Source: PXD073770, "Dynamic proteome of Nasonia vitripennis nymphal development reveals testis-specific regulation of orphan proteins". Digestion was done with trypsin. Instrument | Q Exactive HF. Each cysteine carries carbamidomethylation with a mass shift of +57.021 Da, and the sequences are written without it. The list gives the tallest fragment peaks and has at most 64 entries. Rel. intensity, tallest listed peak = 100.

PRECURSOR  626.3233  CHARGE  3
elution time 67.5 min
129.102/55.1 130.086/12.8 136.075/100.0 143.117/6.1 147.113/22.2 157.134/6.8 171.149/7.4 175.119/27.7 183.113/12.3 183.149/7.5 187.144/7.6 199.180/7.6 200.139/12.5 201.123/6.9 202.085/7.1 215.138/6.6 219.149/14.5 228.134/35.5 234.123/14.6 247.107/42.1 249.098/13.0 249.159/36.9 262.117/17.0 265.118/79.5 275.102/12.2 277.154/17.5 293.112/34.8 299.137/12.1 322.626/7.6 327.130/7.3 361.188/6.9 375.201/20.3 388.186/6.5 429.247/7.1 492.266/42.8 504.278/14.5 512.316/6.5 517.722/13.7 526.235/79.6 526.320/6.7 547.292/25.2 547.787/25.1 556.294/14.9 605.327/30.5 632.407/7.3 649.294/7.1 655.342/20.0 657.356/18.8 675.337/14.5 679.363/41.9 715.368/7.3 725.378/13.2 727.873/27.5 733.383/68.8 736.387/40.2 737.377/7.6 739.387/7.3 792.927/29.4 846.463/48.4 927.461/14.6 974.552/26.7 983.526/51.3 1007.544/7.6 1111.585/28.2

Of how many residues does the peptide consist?
15 residues.

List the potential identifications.
EYLNFVQHIQTTVER [0.99]

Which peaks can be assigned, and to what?
136.075 -> immonium Y, 265.118 -> a2, 733.383 -> y6, 983.526 -> y8, 846.463 -> y7, 492.266 -> y8++, 679.363 -> y11++, 736.387 -> y12++, 249.159 -> internal YL-CO, 228.134 -> internal LN, 293.112 -> b2, 605.327 -> y5, 792.927 -> y13++, 1111.585 -> y9, 175.119 -> y1, 727.873 -> y12-NH3++, 547.292 -> y9-H2O++, 547.787 -> y9-NH3++, 375.201 -> internal LNF, 277.154 -> internal YL, 262.117 -> internal NF, 556.294 -> y9++, 234.123 -> internal NF-CO, 504.278 -> y4, 200.139 -> internal LN-CO, 183.113 -> internal TV-H2O, 275.102 -> b2-H2O, 715.368 -> y6-H2O, 649.294 -> b5-H2O, 201.123 -> internal TV, 361.188 -> internal NFV, 388.186 -> b3-H2O

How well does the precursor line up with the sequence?
Theoretical m/z = 626.3232, thus error = +0.1 ppm.

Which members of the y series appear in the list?
y1, y4, y5, y6, y7, y8, y9, y11, y12 and y13.